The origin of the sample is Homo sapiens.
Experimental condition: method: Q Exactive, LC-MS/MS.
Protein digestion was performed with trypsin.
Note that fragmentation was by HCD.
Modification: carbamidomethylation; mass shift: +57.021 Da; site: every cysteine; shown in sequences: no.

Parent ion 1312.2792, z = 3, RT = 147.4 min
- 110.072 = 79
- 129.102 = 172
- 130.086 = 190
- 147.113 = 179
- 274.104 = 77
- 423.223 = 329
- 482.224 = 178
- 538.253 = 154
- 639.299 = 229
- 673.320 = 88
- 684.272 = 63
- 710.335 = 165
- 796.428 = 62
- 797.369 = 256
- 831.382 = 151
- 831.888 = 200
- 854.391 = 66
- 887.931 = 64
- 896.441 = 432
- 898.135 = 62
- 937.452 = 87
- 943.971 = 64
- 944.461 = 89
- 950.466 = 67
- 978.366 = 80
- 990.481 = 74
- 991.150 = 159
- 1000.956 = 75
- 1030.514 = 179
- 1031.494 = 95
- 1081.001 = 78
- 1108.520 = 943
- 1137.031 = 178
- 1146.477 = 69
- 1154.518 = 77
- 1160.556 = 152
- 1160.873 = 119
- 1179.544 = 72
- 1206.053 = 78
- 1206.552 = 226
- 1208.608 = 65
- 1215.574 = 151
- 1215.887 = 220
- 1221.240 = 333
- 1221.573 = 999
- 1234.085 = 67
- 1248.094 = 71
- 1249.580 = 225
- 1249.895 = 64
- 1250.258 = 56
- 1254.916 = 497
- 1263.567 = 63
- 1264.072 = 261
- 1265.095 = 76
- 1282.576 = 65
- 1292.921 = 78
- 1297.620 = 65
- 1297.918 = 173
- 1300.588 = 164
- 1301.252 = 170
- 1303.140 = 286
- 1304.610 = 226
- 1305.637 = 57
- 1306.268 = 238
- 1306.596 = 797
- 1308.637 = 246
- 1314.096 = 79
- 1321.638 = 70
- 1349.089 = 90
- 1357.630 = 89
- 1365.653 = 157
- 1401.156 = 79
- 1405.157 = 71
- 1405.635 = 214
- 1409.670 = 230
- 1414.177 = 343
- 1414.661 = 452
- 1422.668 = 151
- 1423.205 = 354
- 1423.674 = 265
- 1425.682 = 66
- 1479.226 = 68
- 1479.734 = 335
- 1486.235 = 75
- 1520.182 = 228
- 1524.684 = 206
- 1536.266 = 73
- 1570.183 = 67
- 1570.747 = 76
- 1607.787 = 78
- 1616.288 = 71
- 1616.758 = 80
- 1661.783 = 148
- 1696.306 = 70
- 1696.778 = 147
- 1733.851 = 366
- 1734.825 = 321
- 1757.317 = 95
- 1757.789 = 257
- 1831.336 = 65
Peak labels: {"147.11": "y1 +K", "423.22": "y3 +FE", "538.25": "y4 +D", "639.30": "y5 +T", "710.34": "y6 +A", "797.37": "y7 +S", "896.44": "y8 +V", "1108.52": "y10 +PD", "1308.64": "y12 +SL", "1409.67": "y13 +T", "1524.68": "y14 +D", "1661.78": "y15 +H", "831.38": "y15 2+", "887.93": "y16 2+ +L", "937.45": "y17 2+ +V", "1365.65": "y25 2+", "1422.67": "y26 2+ +N", "1479.23": "y27 2+ +I", "1831.34": "y33 2+", "1221.24": "y33 3+", "274.10": "b3 +GDT", "978.37": "b9", "1081.00": "b20 2+", "1206.05": "b22 2+ +LH", "1263.57": "b23 2+ +D", "1314.10": "b24 2+ +T", "1357.63": "b25 2+ +S", "1414.18": "b26 2+ +L", "1520.18": "b28 2+ +PD", "129.10": "y1-H2O", "130.09": "y1-NH3", "1757.79": "y16-NH3", "1349.09": "b25-NH3 2+", "1405.16": "b26-H2O 2+", "1405.64": "b26-NH3 2+", "1306.27": "p-H2O 3+", "1306.60": "p-NH3 3+", "110.07": "imm H", "831.89": "y15 2+ 13C", "1221.57": "y33 3+ 13C"}
Proposed sequence: GDTPSSCCIINNSNGNRTIVLHDTSLPDVSATDFEK [very strong, 99%]
Monoisotopic mass: 3933.8109 Da | Precursor error: +1.2 ppm | Matched intensity: 52% | Cleavages seen: 19 of 35 | Protein match: Ketohexokinase (KHK, P50053) | Location: 92-127 | Protein's organism: Homo sapiens | Order taken from the database: G1-T3, P4-I9, N12-I19, P27-D28, F34-E35